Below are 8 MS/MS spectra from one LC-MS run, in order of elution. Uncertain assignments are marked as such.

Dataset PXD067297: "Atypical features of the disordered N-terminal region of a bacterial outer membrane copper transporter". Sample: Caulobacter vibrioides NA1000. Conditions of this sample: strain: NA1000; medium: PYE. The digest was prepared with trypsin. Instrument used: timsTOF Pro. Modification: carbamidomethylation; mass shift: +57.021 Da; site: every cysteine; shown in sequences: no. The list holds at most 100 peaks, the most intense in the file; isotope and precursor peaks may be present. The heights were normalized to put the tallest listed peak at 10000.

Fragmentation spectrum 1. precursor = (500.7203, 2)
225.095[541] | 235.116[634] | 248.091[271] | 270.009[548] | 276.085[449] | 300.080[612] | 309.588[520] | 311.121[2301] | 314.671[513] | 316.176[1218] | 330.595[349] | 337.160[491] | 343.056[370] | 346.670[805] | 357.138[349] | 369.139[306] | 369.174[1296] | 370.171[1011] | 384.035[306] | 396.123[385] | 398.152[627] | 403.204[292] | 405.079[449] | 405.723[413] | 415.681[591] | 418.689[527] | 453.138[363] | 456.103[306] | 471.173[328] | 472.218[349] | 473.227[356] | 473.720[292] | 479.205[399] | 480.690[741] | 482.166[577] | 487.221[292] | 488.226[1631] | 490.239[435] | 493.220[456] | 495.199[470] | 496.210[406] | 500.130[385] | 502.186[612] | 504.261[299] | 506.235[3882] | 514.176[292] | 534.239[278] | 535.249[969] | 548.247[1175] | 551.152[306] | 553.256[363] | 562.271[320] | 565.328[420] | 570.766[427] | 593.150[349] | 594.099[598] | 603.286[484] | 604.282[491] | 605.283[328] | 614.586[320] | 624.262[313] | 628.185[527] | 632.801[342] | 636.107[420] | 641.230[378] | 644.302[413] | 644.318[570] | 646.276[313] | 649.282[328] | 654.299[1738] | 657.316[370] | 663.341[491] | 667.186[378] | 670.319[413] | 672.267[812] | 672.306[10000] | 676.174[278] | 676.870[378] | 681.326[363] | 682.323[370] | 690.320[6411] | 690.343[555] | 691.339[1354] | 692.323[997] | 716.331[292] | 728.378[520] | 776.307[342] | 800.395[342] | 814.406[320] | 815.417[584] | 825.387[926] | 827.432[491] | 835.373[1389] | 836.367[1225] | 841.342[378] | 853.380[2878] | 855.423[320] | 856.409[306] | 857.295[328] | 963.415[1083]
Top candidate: HPVGDPSYE
Estimated confidence: 0.98
Calculated monoisotopic mass: 999.4298 Da
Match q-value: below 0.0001
From protein: histidine kinase (cckA, A0A0H3C8Q4)
Position in protein: 342-350
Marked peaks: 672.306 b7-H2O, 690.320 b7, 506.235 b5, 853.380 b8, 311.121 y2, 488.226 b5-H2O, 835.373 b8-H2O, 369.174 int PVGD, 316.176 b3-H2O, 825.387 a8, 235.116 b2, 398.152 y3, 603.286 b6, 495.199 y4, 553.256 int PVGDPS, 357.138 int GDPS

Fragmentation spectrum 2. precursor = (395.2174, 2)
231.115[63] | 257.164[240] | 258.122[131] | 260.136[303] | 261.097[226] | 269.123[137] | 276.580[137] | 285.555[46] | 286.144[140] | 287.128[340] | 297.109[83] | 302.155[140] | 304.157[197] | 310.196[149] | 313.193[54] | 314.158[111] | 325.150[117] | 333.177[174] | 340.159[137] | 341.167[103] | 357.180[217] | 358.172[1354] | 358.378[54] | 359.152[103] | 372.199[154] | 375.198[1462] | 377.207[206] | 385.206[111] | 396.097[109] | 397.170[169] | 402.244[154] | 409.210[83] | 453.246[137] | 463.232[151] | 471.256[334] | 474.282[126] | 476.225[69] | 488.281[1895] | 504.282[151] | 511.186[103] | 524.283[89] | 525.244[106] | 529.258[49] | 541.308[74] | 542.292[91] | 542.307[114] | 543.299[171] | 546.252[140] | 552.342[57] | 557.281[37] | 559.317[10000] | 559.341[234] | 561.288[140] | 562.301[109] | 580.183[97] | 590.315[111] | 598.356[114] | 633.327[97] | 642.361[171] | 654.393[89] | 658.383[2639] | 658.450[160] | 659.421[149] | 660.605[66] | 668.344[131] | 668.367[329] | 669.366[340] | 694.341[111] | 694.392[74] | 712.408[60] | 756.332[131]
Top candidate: MVAIAER
Estimated confidence: 0.99
Calculated monoisotopic mass: 788.4215 Da
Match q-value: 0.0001
From protein: Acyl-CoA thioesterase 2 (CCNA_03764, A0A0H3CDZ4)
Position in protein: 146-152
Marked peaks: 559.317 y5, 658.383 y6, 488.281 y4, 375.198 y3, 358.172 y3-NH3, 287.128 y2-NH3, 471.256 y4-NH3, 357.180 y3-H2O, 304.157 y2, 286.144 y2-H2O, 302.155 b3, 385.206 int AIAE, 542.292 y5-NH3, 541.308 y5-H2O, 231.115 b2

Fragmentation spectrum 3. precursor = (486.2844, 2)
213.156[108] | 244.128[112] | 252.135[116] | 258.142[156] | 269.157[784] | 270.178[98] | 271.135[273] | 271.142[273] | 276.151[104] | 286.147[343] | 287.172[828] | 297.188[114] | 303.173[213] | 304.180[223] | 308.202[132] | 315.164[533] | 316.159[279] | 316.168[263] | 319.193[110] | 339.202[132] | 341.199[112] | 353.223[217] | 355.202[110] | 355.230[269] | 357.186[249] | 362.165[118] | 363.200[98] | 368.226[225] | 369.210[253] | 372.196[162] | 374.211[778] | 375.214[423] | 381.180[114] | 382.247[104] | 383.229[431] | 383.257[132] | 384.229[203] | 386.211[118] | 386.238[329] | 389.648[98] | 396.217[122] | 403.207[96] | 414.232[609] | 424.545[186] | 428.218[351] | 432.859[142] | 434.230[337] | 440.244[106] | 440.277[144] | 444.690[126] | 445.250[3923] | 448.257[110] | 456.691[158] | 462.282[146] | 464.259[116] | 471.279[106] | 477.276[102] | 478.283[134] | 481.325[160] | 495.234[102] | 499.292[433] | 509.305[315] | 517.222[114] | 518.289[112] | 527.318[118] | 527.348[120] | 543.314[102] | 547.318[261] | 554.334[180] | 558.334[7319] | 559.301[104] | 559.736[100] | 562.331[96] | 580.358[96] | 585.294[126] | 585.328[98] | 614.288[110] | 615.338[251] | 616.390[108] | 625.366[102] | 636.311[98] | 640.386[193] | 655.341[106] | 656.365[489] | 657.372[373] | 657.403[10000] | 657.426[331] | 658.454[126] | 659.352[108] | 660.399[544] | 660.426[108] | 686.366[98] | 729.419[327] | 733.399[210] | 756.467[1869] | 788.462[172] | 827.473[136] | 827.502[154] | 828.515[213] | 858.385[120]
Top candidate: GSAVVLAAGAR
Estimated confidence: 0.99
Calculated monoisotopic mass: 970.5560 Da
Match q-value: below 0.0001
From protein: Long-chain fatty acid transport protein (CCNA_02179, A0A0H3CA13)
Position in protein: 419-429
Marked peaks: 657.403 y7, 558.334 y6, 445.250 y5, 756.467 y8, 287.172 a4, 374.211 y4, 414.232 b5, 315.164 b4, 375.214 y4 13C, 428.218 y5-NH3, 286.147 y3-NH3, 386.238 a5, 509.305 b6-H2O, 355.230 int VLAA, 316.168 b4 13C, 357.186 y4-NH3, 303.173 y3, 258.142 int SAV, 827.502 y9, 396.217 b5-H2O, 527.318 b6, 477.276 precursor-H2O++, 270.178 int AVV

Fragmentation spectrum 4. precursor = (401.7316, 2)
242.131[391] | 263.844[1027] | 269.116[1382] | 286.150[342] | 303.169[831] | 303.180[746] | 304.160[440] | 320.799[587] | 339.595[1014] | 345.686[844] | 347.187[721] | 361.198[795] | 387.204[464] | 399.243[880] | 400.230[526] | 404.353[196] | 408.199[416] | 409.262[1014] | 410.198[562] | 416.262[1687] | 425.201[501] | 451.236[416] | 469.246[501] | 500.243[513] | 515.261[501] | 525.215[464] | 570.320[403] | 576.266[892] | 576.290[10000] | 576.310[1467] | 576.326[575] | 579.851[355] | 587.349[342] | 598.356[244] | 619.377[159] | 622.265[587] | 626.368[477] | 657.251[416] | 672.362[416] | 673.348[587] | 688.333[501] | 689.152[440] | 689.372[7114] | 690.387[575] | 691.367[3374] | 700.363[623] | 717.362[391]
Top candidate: LLCGARI
Estimated confidence: 0.80
Competing matches: something else (0.20)
Marked peaks: 576.290 y5, 689.372 y6, 416.262 y4, 515.261 b5, 387.204 b3

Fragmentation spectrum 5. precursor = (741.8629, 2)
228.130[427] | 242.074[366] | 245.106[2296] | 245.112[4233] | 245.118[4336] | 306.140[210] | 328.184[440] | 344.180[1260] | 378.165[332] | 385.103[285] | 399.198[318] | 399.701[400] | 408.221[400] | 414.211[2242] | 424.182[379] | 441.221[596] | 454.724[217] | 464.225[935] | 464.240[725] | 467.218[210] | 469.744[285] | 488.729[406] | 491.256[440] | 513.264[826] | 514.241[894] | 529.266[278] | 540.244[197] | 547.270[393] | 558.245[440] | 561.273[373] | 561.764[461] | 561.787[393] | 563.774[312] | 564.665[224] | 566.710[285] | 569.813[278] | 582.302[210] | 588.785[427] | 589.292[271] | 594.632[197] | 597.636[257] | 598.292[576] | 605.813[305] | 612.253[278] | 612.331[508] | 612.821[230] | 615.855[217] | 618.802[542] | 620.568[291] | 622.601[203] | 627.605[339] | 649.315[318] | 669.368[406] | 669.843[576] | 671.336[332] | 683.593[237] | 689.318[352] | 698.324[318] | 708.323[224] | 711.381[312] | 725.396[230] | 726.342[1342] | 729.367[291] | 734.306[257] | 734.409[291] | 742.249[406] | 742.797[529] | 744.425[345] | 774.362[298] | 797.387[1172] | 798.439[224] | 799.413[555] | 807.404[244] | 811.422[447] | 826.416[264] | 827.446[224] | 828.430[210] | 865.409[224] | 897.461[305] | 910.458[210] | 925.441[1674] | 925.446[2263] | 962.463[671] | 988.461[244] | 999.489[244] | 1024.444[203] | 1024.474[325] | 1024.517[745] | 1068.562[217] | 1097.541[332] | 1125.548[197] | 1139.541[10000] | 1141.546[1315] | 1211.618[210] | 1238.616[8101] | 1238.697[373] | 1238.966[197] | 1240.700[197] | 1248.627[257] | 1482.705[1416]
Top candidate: YIHPASGAQVDVPE
Estimated confidence: 0.99
Calculated monoisotopic mass: 1481.7151 Da
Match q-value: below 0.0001
From protein: DUF1353 domain-containing protein (CCNA_00582, A0A0H3C5T5)
Position in protein: 50-63
Marked peaks: 1139.541 b11, 1238.616 b12, 245.112 y2, 925.446 b9, 414.211 b3, 1482.705 precursor, 344.180 y3, 797.387 b8, 1024.517 b10, 561.764 b11-NH3++, 561.273 b11-H2O++, 399.198 b8++, 582.302 b5

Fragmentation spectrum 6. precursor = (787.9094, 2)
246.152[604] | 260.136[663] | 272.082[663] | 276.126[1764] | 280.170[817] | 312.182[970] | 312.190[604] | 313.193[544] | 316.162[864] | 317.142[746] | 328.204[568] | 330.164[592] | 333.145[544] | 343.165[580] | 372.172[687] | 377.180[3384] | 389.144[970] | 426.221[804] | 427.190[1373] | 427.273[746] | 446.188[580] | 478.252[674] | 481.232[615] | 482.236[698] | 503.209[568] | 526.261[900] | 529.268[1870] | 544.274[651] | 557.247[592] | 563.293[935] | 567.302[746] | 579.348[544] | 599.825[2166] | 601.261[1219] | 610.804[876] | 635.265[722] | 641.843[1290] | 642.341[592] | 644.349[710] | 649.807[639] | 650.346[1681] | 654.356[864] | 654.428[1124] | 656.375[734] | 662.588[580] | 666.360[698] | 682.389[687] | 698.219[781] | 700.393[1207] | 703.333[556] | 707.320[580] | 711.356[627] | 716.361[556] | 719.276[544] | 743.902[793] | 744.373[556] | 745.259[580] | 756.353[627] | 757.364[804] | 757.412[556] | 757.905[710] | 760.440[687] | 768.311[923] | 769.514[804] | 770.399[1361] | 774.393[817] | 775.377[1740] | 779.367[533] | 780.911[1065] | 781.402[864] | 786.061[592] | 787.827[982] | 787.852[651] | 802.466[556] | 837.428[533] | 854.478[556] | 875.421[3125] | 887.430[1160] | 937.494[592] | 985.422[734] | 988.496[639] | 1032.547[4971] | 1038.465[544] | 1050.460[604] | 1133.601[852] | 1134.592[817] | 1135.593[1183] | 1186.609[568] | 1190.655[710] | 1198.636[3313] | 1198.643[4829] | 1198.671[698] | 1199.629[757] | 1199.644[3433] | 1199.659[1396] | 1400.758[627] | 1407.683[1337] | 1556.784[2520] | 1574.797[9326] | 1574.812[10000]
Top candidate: FQTPILTASSPEGAR
Estimated confidence: 0.99
Calculated monoisotopic mass: 1573.8100 Da
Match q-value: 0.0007
From protein: Aspartate--tRNA(Asp/Asn) ligase (aspS, Q9A734)
Position in protein: 164-178
Marked peaks: 1574.812 precursor, 1198.643 y12, 1199.644 y12 13C, 377.180 b3, 875.421 y9, 599.825 y12++, 529.268 y5, 650.346 y13++, 641.843 y13-NH3++, 700.393 b6, 682.389 b6-H2O, 988.496 y10, 756.353 y8-H2O, 246.152 y2, 312.190 int TPI, 642.341 y13-NH3++ 13C, 343.165 y7-H2O++, 703.333 y7, 854.478 b8-H2O

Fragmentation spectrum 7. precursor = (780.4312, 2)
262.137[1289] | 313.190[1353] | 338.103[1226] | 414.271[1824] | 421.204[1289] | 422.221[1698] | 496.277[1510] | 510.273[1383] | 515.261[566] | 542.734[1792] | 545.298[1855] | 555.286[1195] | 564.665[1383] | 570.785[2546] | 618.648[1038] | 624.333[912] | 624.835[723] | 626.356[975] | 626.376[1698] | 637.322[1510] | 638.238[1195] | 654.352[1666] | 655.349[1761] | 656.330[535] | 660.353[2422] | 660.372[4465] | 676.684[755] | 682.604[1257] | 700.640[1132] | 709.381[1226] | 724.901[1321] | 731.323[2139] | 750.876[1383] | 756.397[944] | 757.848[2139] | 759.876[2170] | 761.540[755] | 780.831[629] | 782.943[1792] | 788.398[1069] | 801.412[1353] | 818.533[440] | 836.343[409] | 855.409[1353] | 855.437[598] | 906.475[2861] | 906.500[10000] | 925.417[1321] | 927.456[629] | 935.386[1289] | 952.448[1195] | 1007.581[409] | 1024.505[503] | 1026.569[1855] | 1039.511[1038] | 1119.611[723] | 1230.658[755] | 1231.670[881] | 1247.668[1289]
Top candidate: AAGLQNVFVGNSALAK
Estimated confidence: 0.90
Calculated monoisotopic mass: 1558.8467 Da
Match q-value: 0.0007
From protein: Lipid-A-disaccharide synthase (lpxB, A0A0H3C7X4)
Position in protein: 161-176
Marked peaks: 906.500 y9, 660.372 y7, 654.352 b7, 637.322 b7-NH3, 313.190 b4, 801.412 b8, 1247.668 y12, 709.381 y14++, 555.286 b6, 626.356 a7, 624.333 y12++, 1231.670 y12-NH3 13C, 1230.658 y12-NH3, 624.835 y12++ 13C, 1119.611 y11

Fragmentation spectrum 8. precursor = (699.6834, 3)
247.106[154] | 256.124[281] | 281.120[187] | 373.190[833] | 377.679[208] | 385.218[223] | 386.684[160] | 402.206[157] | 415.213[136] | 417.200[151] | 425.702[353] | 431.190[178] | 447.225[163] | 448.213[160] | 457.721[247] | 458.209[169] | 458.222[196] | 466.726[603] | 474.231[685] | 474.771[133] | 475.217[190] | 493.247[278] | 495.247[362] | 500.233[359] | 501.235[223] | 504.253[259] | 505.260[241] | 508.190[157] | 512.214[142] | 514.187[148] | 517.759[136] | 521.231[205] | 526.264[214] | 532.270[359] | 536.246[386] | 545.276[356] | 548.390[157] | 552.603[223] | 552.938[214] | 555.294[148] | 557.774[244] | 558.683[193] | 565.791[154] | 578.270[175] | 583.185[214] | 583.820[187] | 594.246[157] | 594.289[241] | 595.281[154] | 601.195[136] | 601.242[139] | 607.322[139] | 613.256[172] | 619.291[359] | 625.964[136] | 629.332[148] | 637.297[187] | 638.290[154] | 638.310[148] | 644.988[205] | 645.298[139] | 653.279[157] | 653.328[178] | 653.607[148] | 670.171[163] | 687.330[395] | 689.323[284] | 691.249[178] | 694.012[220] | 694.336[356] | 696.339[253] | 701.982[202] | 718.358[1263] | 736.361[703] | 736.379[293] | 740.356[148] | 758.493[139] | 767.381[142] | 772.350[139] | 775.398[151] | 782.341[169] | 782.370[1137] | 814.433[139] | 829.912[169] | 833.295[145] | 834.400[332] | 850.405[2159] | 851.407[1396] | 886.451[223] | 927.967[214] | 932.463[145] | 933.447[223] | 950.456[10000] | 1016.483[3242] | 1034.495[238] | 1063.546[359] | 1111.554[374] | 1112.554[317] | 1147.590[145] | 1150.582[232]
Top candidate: MLQYTVNPSIPASTFNADK
Estimated confidence: 0.99
Calculated monoisotopic mass: 2096.0248 Da
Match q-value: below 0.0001
From protein: TonB dependent receptor (CCNA_03615, A0A0H3CDK2)
Position in protein: 518-536
Marked peaks: 950.456 y9, 1016.483 b9-H2O, 850.405 b7, 851.407 b7 13C, 718.358 b6-H2O, 782.370 y7, 373.190 b3, 736.361 b6, 466.726 y9-H2O++, 536.246 b4, 532.270 y10++, 619.291 b5-H2O, 1063.546 y10, 594.289 y5, 1034.495 b9, 1150.582 y11, 933.447 y9-NH3, 694.012 precursor-NH3+++, 637.297 b5, 447.225 y4, 932.463 y9-H2O, 1147.590 b10